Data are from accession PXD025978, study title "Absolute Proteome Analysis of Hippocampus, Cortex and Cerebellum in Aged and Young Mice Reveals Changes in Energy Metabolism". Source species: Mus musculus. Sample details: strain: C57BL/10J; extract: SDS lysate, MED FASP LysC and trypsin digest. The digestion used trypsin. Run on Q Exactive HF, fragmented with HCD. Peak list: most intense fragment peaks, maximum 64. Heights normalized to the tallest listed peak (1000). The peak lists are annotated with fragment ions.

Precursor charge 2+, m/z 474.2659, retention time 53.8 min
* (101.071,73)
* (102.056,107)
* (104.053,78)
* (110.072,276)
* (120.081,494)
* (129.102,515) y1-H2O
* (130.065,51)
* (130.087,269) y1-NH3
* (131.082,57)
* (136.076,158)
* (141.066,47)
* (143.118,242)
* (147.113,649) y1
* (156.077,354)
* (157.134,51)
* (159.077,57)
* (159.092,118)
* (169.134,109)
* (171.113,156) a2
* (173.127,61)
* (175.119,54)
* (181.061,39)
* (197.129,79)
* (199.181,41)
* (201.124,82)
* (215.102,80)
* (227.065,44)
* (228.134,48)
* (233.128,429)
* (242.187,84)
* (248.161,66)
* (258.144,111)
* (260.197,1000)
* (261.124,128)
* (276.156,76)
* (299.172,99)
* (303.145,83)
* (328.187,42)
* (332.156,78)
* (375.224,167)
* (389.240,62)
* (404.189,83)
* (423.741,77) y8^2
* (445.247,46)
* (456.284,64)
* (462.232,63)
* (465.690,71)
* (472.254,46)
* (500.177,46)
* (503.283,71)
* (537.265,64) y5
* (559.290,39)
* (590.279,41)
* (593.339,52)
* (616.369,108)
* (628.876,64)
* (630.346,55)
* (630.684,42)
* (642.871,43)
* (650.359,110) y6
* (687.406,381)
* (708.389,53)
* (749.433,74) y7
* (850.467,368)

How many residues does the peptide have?
9 residues.

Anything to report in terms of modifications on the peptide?
No, there is none to report.

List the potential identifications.
  TPVLLSCSK: very likely, 90%
Probable co-eluting peptide: PYALNLEK, charge 2, m/z 474.26; its peaks: 261.12 b2 | 276.16 y2 | 389.24 y3 | 445.25 b4 | 503.28 y4 | 559.29 b5 | 616.37 y5 | 687.41 y6 | 850.47 y7